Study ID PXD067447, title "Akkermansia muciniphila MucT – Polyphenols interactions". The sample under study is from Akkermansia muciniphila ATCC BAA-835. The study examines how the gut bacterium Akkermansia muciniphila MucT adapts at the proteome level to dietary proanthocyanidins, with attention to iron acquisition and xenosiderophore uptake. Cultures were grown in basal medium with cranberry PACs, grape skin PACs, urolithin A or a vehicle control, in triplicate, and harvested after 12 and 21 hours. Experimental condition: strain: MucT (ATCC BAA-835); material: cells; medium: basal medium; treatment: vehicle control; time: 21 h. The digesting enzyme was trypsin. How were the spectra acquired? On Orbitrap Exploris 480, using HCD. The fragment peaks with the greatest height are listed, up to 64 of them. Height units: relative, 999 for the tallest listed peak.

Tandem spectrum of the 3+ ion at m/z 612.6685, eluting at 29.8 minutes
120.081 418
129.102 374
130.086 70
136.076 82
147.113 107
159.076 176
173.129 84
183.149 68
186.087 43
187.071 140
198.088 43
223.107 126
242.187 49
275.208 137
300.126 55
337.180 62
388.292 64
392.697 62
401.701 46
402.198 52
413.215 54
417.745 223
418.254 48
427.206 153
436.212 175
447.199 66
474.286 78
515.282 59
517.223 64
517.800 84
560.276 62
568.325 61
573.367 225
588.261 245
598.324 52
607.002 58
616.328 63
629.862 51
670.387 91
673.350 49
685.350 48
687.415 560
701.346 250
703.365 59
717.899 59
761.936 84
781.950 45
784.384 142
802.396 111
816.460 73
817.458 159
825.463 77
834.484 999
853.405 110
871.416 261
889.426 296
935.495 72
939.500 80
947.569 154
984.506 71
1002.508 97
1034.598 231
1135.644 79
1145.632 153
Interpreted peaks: {"147.113": "y1", "275.208": "y2", "388.292": "y3", "573.367": "y5", "687.415": "y6", "834.484": "y7", "417.745": "y7(2+)", "947.569": "y8", "474.286": "y8(2+)", "1034.598": "y9", "517.800": "y9(2+)", "1135.644": "y10", "568.325": "y10(2+)", "717.899": "y13(2+)", "781.950": "y14(2+)", "825.463": "y15(2+)", "187.071": "b2", "402.198": "b4", "517.223": "b5", "588.261": "b6", "701.346": "b7", "802.396": "b8", "401.701": "b8(2+)", "889.426": "b9", "1002.508": "b10", "129.102": "y1-H2O", "130.086": "y1-NH3", "670.387": "y6-NH3", "817.458": "y7-NH3", "816.460": "y15-H2O(2+)", "784.384": "b8-H2O", "392.697": "b8-H2O(2+)", "871.416": "b9-H2O", "436.212": "b9-H2O(2+)", "984.506": "b10-H2O", "159.076": "a2", "673.350": "a7", "186.087": "int. GQ", "242.187": "int. IK", "413.215": "int. NGQI", "447.199": "int. FNGQ", "120.081": "imm(F)"}
First choice: DASKDALTSIFNGQIKK
Est. probability: 0.99
Modifications: none | Theoretical neutral mass: 1834.9789 Da | Intensity explained: 80%